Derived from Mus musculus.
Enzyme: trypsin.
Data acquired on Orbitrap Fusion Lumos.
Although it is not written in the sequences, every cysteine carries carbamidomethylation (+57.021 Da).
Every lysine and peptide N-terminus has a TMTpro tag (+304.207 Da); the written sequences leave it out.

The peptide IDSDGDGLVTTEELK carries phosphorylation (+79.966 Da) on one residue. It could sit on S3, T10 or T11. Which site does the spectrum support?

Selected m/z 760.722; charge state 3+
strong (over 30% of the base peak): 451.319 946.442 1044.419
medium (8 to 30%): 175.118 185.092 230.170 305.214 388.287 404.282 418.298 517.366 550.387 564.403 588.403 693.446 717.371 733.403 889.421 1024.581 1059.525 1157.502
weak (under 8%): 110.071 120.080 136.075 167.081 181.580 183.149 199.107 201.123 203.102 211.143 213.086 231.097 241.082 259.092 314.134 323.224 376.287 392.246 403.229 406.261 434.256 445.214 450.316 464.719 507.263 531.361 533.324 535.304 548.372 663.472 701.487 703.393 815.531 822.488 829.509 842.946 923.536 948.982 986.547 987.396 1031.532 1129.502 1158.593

y6 at 1024.581, b7 at 1044.419 and b8 at 1157.502 can be matched with the modification on S3, but not with it on T10. ion(s): y6 at 1024.581, b7 at 1044.419 and b8 at 1157.502 | fits: S3 | does not fit: T11. The modified site is S3, giving IDS[+79.9663]DGDGLVTTEELK.

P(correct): 99%
Assignments: 451.319 -> y1, 564.403 -> y2, 693.446 -> y3, 822.488 -> y4, 923.536 -> y5, 1024.581 -> y6, 733.403 -> y11++, 418.298 -> b1, 533.324 -> b2, 987.396 -> b6, 1044.419 -> b7, 1157.502 -> b8, 717.371 -> b4-H3PO4, 889.421 -> b6-H3PO4, 946.442 -> b7-H3PO4, 1059.525 -> b8-H3PO4, 1158.593 -> b9-H3PO4, 1129.502 -> a8, 185.092 -> internal-TT-H2O, 201.123 -> internal-VT, 203.102 -> internal-TT, 213.086 -> internal-TE-H2O, 231.097 -> internal-TE, 241.082 -> internal-EE-H2O, 259.092 -> internal-EE, 305.214 -> tag ion